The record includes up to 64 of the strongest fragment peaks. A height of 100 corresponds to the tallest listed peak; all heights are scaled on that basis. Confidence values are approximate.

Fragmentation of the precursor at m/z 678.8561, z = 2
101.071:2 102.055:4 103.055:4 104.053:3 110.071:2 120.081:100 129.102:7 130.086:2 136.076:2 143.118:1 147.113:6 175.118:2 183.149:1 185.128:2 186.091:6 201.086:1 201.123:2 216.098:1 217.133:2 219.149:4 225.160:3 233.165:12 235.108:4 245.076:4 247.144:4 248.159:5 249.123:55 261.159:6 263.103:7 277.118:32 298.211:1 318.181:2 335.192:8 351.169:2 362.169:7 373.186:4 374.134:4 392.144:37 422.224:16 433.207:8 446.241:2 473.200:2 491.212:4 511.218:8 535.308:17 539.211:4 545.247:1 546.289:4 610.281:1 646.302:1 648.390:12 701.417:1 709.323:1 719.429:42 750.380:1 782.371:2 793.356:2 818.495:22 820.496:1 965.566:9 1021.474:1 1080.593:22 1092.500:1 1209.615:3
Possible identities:
1. FEDFVAIISSTK 99%
Modifications: none; Share of listed intensity explained: 86%; Bonds covered: 10 of 11; Protein match: Pre-mRNA-processing factor 40 homolog A (PRPF40A, O75400); Protein positions: 696-707; Taxon: Homo sapiens; Neutral mass: 1355.698 Da
Peaks accounted for:
101.071 2 ?
102.055 4 imm E
103.055 4 ?
104.053 3 ?
110.071 2 ?
120.081 100 imm F
129.102 7 y1-H2O
130.086 2 y1-NH3
136.076 2 ?
143.118 1 ?
147.113 6 y1
175.118 2 ?
183.149 1 ?
185.128 2 int. AI
186.091 6 ?
201.086 1 ?
201.123 2 int. IS
216.098 1 ?
217.133 2 ?
219.149 4 int. FV-CO
225.160 3 ?
233.165 12 ?
235.108 4 int. DF-CO
245.076 4 int. ED
247.144 4 int. FV
248.159 5 y2
249.123 55 a2
261.159 6 ?
263.103 7 int. DF
277.118 32 b2
298.211 1 int. AII
318.181 2 int. FVA
335.192 8 y3
351.169 2 ?
362.169 7 int. DFV
373.186 4 ?
374.134 4 b3-H2O
392.144 37 b3
422.224 16 y4
433.207 8 int. DFVA
446.241 2 ?
473.200 2 ?
491.212 4 int. EDFV
511.218 8 a4
535.308 17 y5
539.211 4 b4
545.247 1 ?
546.289 4 ?
610.281 1 ?
646.302 1 ?
648.390 12 y6
701.417 1 y7-H2O
709.323 1 b6
719.429 42 y7
750.380 1 ?
782.371 2 ?
793.356 2 ?
818.495 22 y8
820.496 1 ?
965.566 9 y9
1021.474 1 ?
1080.593 22 y10
1092.500 1 ?
1209.615 3 ?

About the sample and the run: The sample was prepared from Homo sapiens. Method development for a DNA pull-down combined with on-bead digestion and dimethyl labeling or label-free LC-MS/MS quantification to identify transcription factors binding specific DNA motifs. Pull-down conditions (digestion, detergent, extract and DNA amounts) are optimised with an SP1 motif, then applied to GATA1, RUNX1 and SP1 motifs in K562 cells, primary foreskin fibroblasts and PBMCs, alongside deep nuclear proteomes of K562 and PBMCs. Conditions of this sample: strain: K562; treatment: none (nuclear proteome); extract: nuclear extract, FASP digest; method: label-free, SAX fractionation; fraction: SAX pH 5. Peptide fragmentation: HCD.